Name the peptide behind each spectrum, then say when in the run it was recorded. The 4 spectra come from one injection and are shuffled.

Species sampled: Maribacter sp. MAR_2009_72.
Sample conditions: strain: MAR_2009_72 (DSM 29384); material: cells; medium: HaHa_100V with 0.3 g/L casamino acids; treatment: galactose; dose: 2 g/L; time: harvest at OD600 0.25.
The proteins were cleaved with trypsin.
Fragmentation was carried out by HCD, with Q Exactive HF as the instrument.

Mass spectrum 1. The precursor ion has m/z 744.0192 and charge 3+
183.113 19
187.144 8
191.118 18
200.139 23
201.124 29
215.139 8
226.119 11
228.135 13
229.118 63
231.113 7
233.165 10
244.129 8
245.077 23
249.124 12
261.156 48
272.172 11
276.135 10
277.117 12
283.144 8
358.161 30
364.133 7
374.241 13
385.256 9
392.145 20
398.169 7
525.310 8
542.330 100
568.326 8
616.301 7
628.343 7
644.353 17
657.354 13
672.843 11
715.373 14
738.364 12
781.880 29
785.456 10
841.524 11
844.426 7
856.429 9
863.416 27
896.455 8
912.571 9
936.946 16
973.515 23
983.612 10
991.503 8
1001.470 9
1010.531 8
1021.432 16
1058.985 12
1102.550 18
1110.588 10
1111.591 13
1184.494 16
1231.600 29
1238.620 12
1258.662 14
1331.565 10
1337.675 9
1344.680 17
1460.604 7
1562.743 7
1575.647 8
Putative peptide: IDQ[+0.9840]FYSMIEEGMKDPAINK 0.99
Fragment ions:
261.156,y2
374.241,y3
542.330,y5
657.354,y6
785.456,y7
973.515,y9
1102.550,y10
1231.600,y11
616.301,y11++
1344.680,y12
672.843,y12++
738.364,y13++
1562.743,y14
781.880,y14++
863.416,y15++
936.946,y16++
1001.470,y17++
1058.985,y18++
229.118,b2
358.161,b3
244.129,y2-NH3
525.310,y5-NH3
201.124,a2
200.139,int(IN-CO)
228.135,int(IN)
245.077,int(DQ[+0.9840])
249.124,int(Q[+0.9840]F-CO)
277.117,int(Q[+0.9840]F)
392.145,int(DQ[+0.9840]F)
398.169,int(FYS)
RT: 71.0 min

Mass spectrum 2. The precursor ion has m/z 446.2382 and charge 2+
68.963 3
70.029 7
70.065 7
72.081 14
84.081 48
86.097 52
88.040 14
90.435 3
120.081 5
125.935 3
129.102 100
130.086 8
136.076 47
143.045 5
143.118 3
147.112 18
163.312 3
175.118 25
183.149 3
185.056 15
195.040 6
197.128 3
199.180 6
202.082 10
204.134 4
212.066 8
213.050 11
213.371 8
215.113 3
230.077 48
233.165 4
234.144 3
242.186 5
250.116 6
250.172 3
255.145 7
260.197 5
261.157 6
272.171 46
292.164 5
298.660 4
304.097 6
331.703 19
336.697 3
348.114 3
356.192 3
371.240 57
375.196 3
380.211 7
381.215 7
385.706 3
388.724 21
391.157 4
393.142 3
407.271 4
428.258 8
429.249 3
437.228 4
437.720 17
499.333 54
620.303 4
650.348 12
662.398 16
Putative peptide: DNYKVPR 0.99
Fragment ions:
175.118,y1
272.171,y2
371.240,y3
499.333,y4
250.172,y4++
662.398,y5
331.703,y5++
388.724,y6++
230.077,b2
393.142,b3
620.303,b5
255.145,y2-NH3
380.211,y6-NH3++
212.066,b2-H2O
213.050,b2-NH3
88.040,a1
202.082,a2
437.228,p-H2O++
437.720,p-NH3++
197.128,int(VP)
292.164,int(YK)
70.065,imm P
72.081,imm V
84.081,imm K-NH3
136.076,imm Y
RT: 23.9 min

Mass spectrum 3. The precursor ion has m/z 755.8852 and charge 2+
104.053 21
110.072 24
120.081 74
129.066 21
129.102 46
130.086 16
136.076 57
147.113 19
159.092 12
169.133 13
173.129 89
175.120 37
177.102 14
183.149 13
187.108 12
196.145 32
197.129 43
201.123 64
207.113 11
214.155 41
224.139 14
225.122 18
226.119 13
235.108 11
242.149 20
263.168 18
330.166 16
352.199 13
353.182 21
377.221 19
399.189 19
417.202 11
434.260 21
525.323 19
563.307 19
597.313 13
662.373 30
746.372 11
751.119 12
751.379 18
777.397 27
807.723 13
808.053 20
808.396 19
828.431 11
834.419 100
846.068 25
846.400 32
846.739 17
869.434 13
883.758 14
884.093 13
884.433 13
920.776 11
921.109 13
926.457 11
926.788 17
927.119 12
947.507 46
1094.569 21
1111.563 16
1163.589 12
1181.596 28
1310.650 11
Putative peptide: SLESFLGN[+0.9840]VESSLK 0.99
Fragment ions:
147.113,y1
434.260,y4
563.307,y5
662.373,y6
777.397,y7
834.419,y8
947.507,y9
1094.569,y10
1181.596,y11
1310.650,y12
201.123,b2
330.166,b3
417.202,b4
129.102,y1-H2O
130.086,y1-NH3
1163.589,y11-H2O
399.189,b4-H2O
173.129,a2
207.113,int(SF-CO)
235.108,int(SF)
120.081,imm F
RT: 71.8 min

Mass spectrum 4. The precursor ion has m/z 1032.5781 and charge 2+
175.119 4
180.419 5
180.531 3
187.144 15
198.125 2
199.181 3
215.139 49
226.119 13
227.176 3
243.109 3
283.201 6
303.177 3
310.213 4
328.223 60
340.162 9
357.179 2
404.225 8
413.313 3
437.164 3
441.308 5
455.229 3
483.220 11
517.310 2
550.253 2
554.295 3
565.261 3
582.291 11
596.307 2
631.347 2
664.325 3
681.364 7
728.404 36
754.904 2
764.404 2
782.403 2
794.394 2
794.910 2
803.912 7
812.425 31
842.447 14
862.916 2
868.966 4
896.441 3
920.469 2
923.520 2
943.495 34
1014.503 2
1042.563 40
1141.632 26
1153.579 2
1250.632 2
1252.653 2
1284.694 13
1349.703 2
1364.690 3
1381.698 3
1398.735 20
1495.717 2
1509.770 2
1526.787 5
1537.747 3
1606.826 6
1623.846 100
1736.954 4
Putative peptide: TLLLPQNE[+14.0157]VVTNPNLTQR 0.90
Fragment ions:
175.119,y1
303.177,y2
404.225,y3
517.310,y4
631.347,y5
728.404,y6
842.447,y7
943.495,y8
1042.563,y9
1141.632,y10
1284.694,y11
1398.735,y12
1526.787,y13
1623.846,y14
812.425,y14++
868.966,y15++
215.139,b2
328.223,b3
441.308,b4
923.520,b8
1381.698,y12-NH3
1509.770,y13-NH3
1606.826,y14-NH3
803.912,y14-NH3++
310.213,b3-H2O
187.144,a2
413.313,a4
198.125,int(PQ-CO)
199.181,int(LL-CO)
226.119,int(PQ)
227.176,int(LL)
243.109,int(QN)
340.162,int(PQN)
357.179,int(NE[+14.0157]V)
483.220,int(PQNE[+14.0157])
554.295,int(PNLTQ)
582.291,int(PQNE[+14.0157]V)
RT: 58.4 min